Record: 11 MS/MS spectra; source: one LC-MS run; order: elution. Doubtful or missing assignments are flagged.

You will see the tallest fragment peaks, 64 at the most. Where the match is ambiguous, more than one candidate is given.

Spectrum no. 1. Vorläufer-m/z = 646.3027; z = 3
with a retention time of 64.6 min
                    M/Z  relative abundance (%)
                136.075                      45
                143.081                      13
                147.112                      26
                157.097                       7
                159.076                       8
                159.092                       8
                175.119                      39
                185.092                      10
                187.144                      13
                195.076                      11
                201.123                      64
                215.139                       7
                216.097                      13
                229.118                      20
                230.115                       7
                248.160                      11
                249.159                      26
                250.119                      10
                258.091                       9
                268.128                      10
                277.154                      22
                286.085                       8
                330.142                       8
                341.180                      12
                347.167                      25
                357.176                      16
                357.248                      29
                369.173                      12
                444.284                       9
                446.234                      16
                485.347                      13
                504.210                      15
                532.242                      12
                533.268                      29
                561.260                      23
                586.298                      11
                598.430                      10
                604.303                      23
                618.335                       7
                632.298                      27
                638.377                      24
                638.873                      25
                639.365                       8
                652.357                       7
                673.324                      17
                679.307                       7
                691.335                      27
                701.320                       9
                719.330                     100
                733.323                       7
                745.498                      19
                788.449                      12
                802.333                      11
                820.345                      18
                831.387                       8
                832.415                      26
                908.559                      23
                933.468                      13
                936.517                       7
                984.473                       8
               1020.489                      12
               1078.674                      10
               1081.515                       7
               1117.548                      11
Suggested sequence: DIQM[Oxidation]TQSPSTLS[Formyl]ASVGDR [60%]; else DIQM[Oxidation]TQSPSTLSAS[Formyl]VGDR [30%]
The peaks do not settle the modification site.
Peak identities for the leading candidate: 719.330 is y7+; 201.123 is a2+; 175.119 is y1+; 533.268 is y5+; 832.415 is y8+; 347.167 is y3+; 604.303 is y6+; 229.118 is b2+; 820.345 is b7+; 357.176 is b3+; 446.234 is y4+; 504.210 is b4+; 933.468 is y9+; 187.144 is internal TL-CO; 216.097 is internal QS; 1020.489 is y10+; 586.298 is y6-H2O+; 1117.548 is y11+; 802.333 is b7-H2O+; 185.092 is internal SP; 701.320 is y7-H2O+; 159.076 is internal AS; 330.142 is y3-NH3+; 215.139 is internal TL; 157.097 is internal VG; 230.115 is internal TQ; 733.323 is b6+

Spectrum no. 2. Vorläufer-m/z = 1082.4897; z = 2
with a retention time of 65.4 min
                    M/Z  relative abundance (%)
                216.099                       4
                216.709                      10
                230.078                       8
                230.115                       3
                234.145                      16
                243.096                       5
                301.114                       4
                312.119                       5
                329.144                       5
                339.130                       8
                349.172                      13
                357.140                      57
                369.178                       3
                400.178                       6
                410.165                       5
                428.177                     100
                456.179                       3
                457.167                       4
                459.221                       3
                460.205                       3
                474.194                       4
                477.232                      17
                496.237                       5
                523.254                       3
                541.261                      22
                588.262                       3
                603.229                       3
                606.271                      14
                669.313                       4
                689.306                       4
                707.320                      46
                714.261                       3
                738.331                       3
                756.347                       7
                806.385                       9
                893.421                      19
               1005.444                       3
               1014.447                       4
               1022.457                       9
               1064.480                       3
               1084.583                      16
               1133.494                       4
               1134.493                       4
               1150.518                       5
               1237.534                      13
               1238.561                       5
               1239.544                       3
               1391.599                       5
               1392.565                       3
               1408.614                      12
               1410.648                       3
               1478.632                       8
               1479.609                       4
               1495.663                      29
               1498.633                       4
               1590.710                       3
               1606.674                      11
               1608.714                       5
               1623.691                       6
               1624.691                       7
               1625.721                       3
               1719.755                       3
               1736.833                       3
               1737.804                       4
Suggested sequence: [Formyl]-VDNALQSGNSQESVTEQDSK [85%]
Precursor error: +3.9 ppm
Share of listed intensity explained: 84%
Cleavages seen: 16 of 19
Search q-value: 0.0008
Peak identities: 428.177 is b4+; 357.140 is b3+; 707.320 is y6+; 1495.663 is y14+; 541.261 is b5+; 893.421 is y8+; 477.232 is y4+; 234.145 is y2+; 606.271 is y5+; 1237.534 is y11+; 349.172 is y3+; 1408.614 is y13+; 1606.674 is y15-NH3+; 806.385 is y7+; 1022.457 is y9+; 339.130 is b3-H2O+; 1478.632 is y14-NH3+; 230.078 is internal DN; 1624.691 is y15+ 13C; 756.347 is b7+; 1623.691 is y15+; 400.178 is a4+; 1391.599 is y13-NH3+; 410.165 is b4-H2O+; 243.096 is b2+; 329.144 is a3+; 1150.518 is y10+; 1014.447 is b10+; 1134.493 is y10-NH3+ 13C; 216.099 is internal QS; 689.306 is y6-H2O+; 301.114 is internal DNA; 1133.494 is y10-NH3+; 669.313 is b6+; 460.205 is y4-NH3+; 1719.755 is y16-NH3+; 459.221 is y4-H2O+; 1005.444 is y9-NH3+; 588.262 is y5-H2O+; 738.331 is b7-H2O+; 523.254 is b5-H2O+

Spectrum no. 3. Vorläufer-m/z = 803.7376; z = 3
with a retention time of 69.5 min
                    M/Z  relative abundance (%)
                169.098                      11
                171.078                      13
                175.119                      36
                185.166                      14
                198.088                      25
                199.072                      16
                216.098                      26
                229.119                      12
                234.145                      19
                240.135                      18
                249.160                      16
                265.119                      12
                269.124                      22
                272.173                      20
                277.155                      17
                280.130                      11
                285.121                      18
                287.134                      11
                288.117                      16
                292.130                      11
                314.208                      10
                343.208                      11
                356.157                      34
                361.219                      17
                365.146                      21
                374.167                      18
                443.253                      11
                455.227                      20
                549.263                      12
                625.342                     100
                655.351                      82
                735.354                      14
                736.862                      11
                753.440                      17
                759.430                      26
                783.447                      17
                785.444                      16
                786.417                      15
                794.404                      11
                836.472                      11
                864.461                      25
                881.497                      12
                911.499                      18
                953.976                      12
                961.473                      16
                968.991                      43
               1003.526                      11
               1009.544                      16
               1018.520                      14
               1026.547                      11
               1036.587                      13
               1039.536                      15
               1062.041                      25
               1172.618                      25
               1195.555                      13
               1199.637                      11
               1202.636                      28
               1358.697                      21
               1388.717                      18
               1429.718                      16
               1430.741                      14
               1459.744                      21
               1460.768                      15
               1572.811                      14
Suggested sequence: no peptide assigned

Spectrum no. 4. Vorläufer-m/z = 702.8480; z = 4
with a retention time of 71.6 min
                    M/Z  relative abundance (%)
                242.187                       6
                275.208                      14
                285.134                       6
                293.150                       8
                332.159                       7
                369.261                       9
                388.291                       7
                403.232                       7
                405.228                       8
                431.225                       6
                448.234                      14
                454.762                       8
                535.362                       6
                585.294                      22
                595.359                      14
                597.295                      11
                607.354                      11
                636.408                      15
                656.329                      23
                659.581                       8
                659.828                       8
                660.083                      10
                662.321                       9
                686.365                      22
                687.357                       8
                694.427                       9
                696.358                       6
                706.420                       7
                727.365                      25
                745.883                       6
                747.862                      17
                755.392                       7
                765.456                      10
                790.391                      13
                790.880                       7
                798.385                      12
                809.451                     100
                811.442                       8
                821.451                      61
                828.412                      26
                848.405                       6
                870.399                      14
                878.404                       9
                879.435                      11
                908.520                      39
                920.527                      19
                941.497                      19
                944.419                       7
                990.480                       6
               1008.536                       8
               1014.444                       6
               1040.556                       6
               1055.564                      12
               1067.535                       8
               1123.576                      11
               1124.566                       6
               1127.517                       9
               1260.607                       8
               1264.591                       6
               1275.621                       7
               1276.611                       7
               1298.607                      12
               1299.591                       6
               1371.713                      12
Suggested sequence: none found

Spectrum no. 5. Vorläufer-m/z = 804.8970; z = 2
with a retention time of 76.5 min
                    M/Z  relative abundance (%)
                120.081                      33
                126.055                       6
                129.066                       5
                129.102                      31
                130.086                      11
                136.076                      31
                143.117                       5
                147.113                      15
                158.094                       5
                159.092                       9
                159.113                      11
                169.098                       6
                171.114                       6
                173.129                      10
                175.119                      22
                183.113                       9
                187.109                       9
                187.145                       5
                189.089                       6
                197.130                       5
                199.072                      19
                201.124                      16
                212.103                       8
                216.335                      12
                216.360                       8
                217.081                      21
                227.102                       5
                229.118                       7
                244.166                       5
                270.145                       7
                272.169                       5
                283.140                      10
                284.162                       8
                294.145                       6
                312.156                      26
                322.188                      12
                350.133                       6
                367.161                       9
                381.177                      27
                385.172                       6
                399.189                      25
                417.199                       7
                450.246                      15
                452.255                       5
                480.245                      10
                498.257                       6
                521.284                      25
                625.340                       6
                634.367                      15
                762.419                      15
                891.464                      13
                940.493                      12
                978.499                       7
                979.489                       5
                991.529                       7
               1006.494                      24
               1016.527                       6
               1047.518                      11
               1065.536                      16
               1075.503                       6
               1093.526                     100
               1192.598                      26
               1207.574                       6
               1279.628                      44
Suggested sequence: ESISVSS[Formyl]EQLAQFR [65%]; else ESISVS[Formyl]SEQLAQFR [25%]
The peaks do not settle the modification site.
Peak identities for the leading candidate: 1093.526 is y9+; 1279.628 is y11+; 120.081 is Imm-F; 312.156 is b3-H2O+; 1192.598 is y10+; 399.189 is b4-H2O+; 521.284 is y4+; 1006.494 is y8+; 175.119 is y1+; 217.081 is b2+; 199.072 is b2-H2O+; 201.124 is internal SI; 450.246 is y3+; 762.419 is y6+; 634.367 is y5+; 891.464 is y7+; 322.188 is y2+; 159.113 is internal SV-CO; 173.129 is internal SI-CO; 187.109 is internal SV; 183.113 is internal SI-H2O; 417.199 is b4+; 189.089 is a2+; 498.257 is b5-H2O+; 169.098 is internal SV-H2O; 158.094 is y1-NH3+

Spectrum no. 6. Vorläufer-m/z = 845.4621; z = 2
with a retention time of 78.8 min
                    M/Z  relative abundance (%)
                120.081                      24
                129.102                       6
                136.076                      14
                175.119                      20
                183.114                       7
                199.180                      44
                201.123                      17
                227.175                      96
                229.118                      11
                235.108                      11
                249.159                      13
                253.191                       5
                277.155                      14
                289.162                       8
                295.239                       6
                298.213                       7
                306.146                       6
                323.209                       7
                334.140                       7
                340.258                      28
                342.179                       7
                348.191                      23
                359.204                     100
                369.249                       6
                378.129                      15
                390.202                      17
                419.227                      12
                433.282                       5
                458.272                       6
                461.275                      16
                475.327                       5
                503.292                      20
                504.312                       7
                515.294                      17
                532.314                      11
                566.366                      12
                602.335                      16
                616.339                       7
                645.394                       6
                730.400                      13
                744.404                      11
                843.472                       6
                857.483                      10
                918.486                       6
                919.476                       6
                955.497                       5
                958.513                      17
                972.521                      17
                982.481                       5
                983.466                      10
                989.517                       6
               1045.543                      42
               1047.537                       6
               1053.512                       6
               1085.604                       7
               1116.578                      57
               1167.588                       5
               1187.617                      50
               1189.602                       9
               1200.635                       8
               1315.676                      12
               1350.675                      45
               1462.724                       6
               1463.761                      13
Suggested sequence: LLIYAASS[Formyl]LQSGVPSR [85%]
Precursor error: -0.1 ppm
Share of listed intensity explained: 67%
Cleavages seen: 12 of 15
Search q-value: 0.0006
Peak identities: 359.204 is y3+; 227.175 is b2+; 1116.578 is y11+; 1187.617 is y12+; 1350.675 is y13+; 199.180 is a2+; 1045.543 is y10+; 340.258 is b3+; 348.191 is internal IYA; 175.119 is y1+; 201.123 is internal S[Formyl]L-CO; 515.294 is y5+; 958.513 is y9+; 602.335 is y6+; 461.275 is internal LIYA; 277.155 is internal IY; 136.076 is Imm-Y; 1463.761 is y14+; 249.159 is internal IY-CO; 235.108 is internal YA; 229.118 is internal S[Formyl]L; 342.179 is y3-NH3+; 645.394 is b6+; 458.272 is y4+; 306.146 is internal YAA; 843.472 is y8+

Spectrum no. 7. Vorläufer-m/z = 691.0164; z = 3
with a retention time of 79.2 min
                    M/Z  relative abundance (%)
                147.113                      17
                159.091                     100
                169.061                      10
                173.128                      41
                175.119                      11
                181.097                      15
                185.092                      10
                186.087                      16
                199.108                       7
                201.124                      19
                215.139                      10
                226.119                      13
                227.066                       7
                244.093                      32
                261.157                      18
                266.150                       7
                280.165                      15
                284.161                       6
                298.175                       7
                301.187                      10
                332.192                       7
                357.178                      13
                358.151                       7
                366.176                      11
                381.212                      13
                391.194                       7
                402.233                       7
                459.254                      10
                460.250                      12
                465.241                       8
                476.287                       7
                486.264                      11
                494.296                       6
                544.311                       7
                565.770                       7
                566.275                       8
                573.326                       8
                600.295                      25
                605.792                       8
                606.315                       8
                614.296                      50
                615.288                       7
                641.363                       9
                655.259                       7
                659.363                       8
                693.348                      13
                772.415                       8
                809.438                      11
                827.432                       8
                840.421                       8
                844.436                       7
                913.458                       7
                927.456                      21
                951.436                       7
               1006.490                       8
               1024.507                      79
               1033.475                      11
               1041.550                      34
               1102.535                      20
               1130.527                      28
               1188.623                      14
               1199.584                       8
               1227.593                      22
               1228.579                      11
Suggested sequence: ANPTVTLFPPSS[Formyl]EELQANK [45%]; else ANPTVTLFPPS[Formyl]SEELQANK [40%]
The peaks do not settle the modification site.
Peak identities for the leading candidate: 614.296 is y11++; 1130.527 is y10+; 1227.593 is y11+; 261.157 is y2+; 147.113 is y1+; 186.087 is b2+; 280.165 is internal PTV-H2O; 460.250 is y4+; 366.176 is b4-H2O+; 1033.475 is y9+; 169.061 is b2-NH3+; 566.275 is y10++ 13C; 573.326 is y5+; 465.241 is b5-H2O+; 827.432 is b8-NH3+; 605.792 is y11-NH3++; 298.175 is internal PTV; 565.770 is y10++; 844.436 is y15++; 332.192 is y3+; 655.259 is internal PPSS[Formyl]EE

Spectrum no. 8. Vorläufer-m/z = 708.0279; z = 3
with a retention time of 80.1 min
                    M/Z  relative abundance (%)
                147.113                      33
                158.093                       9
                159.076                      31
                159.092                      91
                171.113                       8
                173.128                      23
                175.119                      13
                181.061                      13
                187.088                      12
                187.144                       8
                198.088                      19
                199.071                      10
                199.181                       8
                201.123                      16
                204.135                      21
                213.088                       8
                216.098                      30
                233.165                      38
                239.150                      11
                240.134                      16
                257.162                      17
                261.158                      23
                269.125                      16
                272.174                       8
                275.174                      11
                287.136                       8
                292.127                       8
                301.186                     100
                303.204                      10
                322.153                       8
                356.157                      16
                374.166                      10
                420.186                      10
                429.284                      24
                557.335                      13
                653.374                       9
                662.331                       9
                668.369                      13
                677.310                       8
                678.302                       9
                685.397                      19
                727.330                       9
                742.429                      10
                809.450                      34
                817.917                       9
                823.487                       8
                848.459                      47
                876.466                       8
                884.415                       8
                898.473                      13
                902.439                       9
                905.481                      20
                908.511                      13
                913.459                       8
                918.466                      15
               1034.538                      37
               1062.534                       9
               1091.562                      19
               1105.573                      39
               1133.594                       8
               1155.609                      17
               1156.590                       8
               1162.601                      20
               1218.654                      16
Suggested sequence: no reliable match

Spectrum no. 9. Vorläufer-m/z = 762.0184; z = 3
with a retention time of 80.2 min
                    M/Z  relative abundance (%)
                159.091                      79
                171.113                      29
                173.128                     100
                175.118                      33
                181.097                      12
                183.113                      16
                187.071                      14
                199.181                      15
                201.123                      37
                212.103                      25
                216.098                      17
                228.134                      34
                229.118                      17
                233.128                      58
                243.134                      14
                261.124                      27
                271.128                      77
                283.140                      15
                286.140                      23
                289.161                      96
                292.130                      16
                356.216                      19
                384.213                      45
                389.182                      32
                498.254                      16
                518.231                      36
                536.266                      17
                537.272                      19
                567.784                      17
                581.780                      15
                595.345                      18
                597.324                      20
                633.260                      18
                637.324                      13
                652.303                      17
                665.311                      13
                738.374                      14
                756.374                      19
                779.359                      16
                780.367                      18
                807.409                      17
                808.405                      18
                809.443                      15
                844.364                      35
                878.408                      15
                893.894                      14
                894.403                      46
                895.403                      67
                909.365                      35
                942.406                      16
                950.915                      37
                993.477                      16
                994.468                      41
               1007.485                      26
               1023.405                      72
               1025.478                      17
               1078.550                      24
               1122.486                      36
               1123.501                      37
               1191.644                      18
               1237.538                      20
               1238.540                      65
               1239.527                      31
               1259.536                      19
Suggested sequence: [Formyl]-EIINVGHSFHVNFEDNDNR [90%]
Precursor error: +1.3 ppm
Share of listed intensity explained: 37%
Cleavages seen: 12 of 18
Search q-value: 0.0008
Peak identities: 289.161 is y2+; 271.128 is b2+; 1023.405 is y8+; 384.213 is b3+; 950.915 is y16++; 518.231 is y4+; 1122.486 is y9+; 909.365 is y7+; 844.364 is y14++; 175.118 is y1+; 1007.485 is b9-H2O+; 597.324 is b5+; 1259.536 is y10+; 356.216 is a3+; 633.260 is y5+; 498.254 is b4+; 942.406 is y16-NH3++; 581.780 is b10++; 893.894 is y15++; 243.134 is a2+; 637.324 is b6-NH3+

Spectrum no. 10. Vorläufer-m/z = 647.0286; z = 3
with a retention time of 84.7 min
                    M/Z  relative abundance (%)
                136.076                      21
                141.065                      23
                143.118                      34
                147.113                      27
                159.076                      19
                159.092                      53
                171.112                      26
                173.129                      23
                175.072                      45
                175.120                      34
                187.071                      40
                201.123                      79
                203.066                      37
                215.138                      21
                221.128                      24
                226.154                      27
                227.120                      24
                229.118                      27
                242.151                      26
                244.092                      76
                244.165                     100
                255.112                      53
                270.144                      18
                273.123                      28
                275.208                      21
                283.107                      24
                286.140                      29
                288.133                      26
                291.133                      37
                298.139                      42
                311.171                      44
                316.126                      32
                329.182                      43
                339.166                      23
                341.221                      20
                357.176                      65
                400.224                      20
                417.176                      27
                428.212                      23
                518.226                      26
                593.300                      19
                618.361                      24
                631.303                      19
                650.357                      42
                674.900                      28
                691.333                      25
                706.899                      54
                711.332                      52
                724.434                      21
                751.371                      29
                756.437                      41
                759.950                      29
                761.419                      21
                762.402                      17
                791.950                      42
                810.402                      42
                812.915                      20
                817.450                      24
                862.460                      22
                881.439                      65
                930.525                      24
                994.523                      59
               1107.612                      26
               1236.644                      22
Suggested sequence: ADGLAVIGVLM[Carbamidomethyl]KVGEANPK [20%]; else ADGLAVIGVLMK[Carbamidomethyl]VGEANPK [15%]; else ADGLAVIGVLMKVGE[Carbamidomethyl]ANPK [5%]
The peaks do not settle the modification site.
Peak identities for the leading candidate: 244.165 is y2+; 244.092 is b3+; 357.176 is b4+; 706.899 is y13++; 329.182 is a4+; 791.950 is y15++; 650.357 is y12++; 756.437 is y14++; 187.071 is b2+; 286.140 is internal DGL; 226.154 is y2-H2O+; 147.113 is y1+; 242.151 is internal GLA; 339.166 is b4-H2O+; 428.212 is b5+; 341.221 is internal GLAV; 159.076 is a2+

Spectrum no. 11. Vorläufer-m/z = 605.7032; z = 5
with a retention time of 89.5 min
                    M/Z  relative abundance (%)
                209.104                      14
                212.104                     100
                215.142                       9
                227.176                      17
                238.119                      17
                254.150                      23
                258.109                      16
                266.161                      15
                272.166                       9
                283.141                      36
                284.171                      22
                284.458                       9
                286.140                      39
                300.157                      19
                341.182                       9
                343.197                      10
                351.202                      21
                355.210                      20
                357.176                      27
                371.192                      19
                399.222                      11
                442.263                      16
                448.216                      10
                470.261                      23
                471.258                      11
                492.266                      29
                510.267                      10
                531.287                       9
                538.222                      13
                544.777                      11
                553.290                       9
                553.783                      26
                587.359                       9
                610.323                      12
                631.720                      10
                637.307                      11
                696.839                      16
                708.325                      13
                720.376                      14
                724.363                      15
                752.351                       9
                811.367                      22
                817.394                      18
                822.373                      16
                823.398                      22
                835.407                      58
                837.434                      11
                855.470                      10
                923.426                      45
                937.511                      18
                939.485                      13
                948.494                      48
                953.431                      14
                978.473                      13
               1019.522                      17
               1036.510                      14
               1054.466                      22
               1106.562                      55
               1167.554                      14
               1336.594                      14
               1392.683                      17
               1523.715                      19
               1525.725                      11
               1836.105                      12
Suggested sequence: VADALTNAVAHVDDMPNALSALS[Formyl]DLHAHK [90%]
Precursor error: +0.8 ppm
Share of listed intensity explained: 64%
Cleavages seen: 15 of 28
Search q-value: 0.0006
Peak identities: 212.104 is internal PN; 835.407 is y7+; 1106.562 is y10+; 948.494 is y8+; 923.426 is y17-NH3++; 286.140 is b3+; 283.141 is internal PNA; 492.266 is y4+; 357.176 is b4+; 553.783 is y10++; 470.261 is b5+; 284.171 is y2+; 355.210 is y3+; 371.192 is internal ADAL; 1523.715 is b15+; 300.157 is internal DAL; 817.394 is y7-H2O+; 1392.683 is b14+; 1019.522 is y9+; 696.839 is b14++; 258.109 is internal ADA; 442.263 is a5+; 266.161 is y2-H2O+; 209.104 is internal AH; 720.376 is y6+; 610.323 is y11++; 837.434 is b9-H2O+; 544.777 is y10-H2O++; 343.197 is internal ALSA; 510.267 is y9++; 855.470 is b9+; 553.290 is b6-H2O+

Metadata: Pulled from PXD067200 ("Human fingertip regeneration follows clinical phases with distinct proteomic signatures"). Sampled organism(s): Homo sapiens. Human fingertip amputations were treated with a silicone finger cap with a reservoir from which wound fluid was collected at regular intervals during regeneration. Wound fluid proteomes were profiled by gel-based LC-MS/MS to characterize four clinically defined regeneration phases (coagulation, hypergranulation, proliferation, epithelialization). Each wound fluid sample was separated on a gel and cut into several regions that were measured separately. Recorded for this sample: material: wound fluid; clinical group: fingertip amputation wound; treatment: silicone finger cap. The proteins underwent trypsin digestion. Measured on Q Exactive HF.